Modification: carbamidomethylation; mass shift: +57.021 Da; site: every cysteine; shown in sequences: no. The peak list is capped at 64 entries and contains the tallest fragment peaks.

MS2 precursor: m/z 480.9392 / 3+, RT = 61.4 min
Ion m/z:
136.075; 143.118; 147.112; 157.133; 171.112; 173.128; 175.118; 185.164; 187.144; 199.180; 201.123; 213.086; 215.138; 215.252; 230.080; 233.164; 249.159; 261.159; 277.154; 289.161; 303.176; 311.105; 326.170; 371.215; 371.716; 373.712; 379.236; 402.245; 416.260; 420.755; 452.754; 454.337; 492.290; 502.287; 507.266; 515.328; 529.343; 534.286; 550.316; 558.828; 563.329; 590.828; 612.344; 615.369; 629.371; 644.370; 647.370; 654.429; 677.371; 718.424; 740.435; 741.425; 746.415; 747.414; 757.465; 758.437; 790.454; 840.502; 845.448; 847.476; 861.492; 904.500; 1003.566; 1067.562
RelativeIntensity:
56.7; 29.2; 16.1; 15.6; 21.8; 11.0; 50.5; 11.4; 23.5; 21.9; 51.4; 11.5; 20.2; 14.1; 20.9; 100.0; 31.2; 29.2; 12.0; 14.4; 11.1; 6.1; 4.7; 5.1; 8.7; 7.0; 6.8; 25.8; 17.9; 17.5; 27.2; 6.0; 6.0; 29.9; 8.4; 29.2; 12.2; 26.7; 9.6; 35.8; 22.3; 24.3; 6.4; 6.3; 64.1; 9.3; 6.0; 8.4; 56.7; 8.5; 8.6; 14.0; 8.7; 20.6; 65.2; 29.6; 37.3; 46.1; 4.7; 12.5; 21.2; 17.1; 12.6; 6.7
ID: FLLYM[Oxidation]KNLLNR
Est. probability: 0.99
PTMs: oxidation on M5; Chemical formula: C67H109N17O16S; Calculated monoisotopic mass: 1439.7959 Da; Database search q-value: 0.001; Source protein: Mucin-7 (MUC7, Q8TAX7); Protein positions: 359-369; Precursor neutral mass: 1439.796 Da; Order not fixed by the main ion series: none
Identified fragments:
Y immonium: 136.075
y1: 175.118
a2: 233.164
int. LY-CO: 249.159
b2: 261.159
int. LY: 277.154
y2: 289.161
int. YM[Oxidation]: 311.105
y6 2+: 379.236
y3: 402.245
y7-CH4SO 2+: 420.755
y7 2+: 452.754
y8-CH4SO 2+: 502.287
y4: 515.328
y8 2+: 534.286
y9-CH4SO 2+: 558.828
y9 2+: 590.828
y5-NH3: 612.344
y10-CH4SO 2+: 615.369
y5: 629.371
y10 2+: 647.370
y6-NH3: 740.435
y6: 757.465
y7-CH4SO: 840.502
y7: 904.500
y8-CH4SO: 1003.566
y8: 1067.562

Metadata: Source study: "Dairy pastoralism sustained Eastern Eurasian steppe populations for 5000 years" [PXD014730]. The sample derives from Homo sapiens. Ancient dental calculus from individuals at archaeological sites in the Eastern Eurasian steppe was analysed by shotgun proteomics to detect dietary milk proteins. The aim was to date the onset of ruminant and horse dairying across about 5000 years. Protein digestion was performed with trypsin. Acquisition instrument: Q Exactive.